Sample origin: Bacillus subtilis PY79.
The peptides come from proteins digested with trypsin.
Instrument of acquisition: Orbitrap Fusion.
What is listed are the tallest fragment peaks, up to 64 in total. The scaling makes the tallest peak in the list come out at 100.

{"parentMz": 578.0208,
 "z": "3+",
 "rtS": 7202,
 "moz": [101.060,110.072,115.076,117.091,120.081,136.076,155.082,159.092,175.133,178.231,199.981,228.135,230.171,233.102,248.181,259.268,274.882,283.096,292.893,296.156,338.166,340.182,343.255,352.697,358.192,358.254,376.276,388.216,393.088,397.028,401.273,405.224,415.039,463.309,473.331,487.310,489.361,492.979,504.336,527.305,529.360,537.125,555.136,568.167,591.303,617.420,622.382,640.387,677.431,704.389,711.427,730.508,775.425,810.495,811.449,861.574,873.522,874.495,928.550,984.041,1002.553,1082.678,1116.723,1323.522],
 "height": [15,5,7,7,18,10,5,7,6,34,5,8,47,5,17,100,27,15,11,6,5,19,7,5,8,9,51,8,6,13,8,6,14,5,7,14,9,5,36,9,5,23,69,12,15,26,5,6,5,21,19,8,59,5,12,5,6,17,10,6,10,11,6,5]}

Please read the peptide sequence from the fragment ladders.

The precursor appears at m/z 578.0208 with charge 3+; its neutral mass is 1731.041 Da.

y ions read from the C-terminal end; the starting point is water plus a proton (19.018):
y1 376.276: +357.258 = K(+229.16)
y2 504.336: +128.060 = Q
y3 617.420: +113.084 = L/I
y4 730.508: +113.088 = L/I
Subtract the last y ion from the whole peptide (MH+): 1001.54 = an open gap

The b series goes from the N-terminus, and its starting value is a proton (1.007):
b 591.303: +590.296 = an open gap
b 704.389: +113.086 = L/I
b 775.425: +71.036 = A
b 874.495: +99.070 = V
b 1002.553: +128.058 = Q

These singly charged ions give only part of the sequence: {590.296}LAVQLLQK(tmt). L stands for leucine or isoleucine, which have the same mass.

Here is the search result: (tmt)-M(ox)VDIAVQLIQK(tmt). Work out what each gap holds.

(tmt)-M(ox)VD accounts for the 590.296 gap (calc. 590.294).
Whole peptide: calculated 1731.037 Da, measured 1731.041.

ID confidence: 99%
Ions assigned: cleaved tag 230.17, y1 376.28, y2-NH3 487.31, y2 504.34, b3-CH4SO 527.31, b3 591.30, y3 617.42, b4-CH4SO 640.39, b4 704.39, b5-CH4SO 711.43, y4 730.51, b5 775.43, b6-CH4SO 810.50, b6 874.50, b7 1002.55